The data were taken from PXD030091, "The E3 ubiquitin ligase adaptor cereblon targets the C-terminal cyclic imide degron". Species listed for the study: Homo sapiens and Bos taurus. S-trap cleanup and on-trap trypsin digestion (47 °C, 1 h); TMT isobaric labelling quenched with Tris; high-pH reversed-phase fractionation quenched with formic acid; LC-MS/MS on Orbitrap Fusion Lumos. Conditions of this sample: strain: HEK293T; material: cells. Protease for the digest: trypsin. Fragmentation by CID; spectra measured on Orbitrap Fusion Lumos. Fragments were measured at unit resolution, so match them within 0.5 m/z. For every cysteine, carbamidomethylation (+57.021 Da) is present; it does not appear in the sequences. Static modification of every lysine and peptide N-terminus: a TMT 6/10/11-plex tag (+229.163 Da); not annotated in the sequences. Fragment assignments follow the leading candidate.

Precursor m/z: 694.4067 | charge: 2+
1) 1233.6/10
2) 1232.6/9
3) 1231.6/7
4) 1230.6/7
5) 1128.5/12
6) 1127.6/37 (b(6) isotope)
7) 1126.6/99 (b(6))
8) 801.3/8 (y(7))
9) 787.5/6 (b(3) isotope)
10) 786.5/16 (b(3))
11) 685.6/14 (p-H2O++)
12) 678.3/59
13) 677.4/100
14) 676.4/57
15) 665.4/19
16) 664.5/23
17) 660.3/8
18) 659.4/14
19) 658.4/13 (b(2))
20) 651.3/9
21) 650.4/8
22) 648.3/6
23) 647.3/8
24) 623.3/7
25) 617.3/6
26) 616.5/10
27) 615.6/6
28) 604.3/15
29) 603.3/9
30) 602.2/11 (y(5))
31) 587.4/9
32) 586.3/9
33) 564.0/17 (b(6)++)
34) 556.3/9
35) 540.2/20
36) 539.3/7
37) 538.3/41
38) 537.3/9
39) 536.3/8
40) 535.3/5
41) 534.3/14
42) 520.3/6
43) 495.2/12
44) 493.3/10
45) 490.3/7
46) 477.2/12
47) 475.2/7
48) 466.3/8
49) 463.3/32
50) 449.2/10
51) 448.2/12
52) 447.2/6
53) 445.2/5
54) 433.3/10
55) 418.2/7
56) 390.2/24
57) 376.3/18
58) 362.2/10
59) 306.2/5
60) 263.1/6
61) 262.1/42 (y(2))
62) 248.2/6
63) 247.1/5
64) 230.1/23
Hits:
1) KAQPQDSR: 80%
Neutral mass: 1386.799 Da